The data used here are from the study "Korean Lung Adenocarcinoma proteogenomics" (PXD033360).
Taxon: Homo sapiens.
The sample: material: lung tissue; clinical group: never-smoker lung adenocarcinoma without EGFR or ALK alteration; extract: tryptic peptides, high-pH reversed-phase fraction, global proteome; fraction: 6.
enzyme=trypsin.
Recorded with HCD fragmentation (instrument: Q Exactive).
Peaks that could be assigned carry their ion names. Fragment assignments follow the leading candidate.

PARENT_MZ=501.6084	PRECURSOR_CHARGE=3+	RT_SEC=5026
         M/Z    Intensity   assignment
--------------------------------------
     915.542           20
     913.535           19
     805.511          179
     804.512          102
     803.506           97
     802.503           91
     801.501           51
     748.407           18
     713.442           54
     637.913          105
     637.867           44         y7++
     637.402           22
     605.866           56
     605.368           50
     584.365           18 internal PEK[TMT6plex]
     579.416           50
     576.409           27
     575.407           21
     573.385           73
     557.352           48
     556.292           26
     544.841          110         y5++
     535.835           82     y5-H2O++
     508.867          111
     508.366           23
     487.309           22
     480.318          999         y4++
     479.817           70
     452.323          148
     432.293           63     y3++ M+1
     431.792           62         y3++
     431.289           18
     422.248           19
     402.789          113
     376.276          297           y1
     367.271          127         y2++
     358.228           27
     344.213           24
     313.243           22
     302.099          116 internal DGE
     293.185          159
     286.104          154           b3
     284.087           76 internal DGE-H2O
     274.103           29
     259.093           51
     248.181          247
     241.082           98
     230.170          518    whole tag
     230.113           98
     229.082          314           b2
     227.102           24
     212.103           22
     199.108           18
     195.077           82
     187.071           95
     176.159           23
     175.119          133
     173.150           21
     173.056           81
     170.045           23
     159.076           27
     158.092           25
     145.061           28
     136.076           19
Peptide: [Acetyl]-ADGEEPEK[TMT6plex]K[TMT6plex]
Certainty: confident
Other possibilities: none
Elemental formula: C59[13C]8H109N13[15N]2O23 | Explained intensity: 50% | Cleavages seen: 7 of 8 | Protein match: NEDD8-activating enzyme E1 catalytic subunit (UBA3, Q8TBC4) | Species: Homo sapiens | Residues whose order the peaks leave open: A1-D2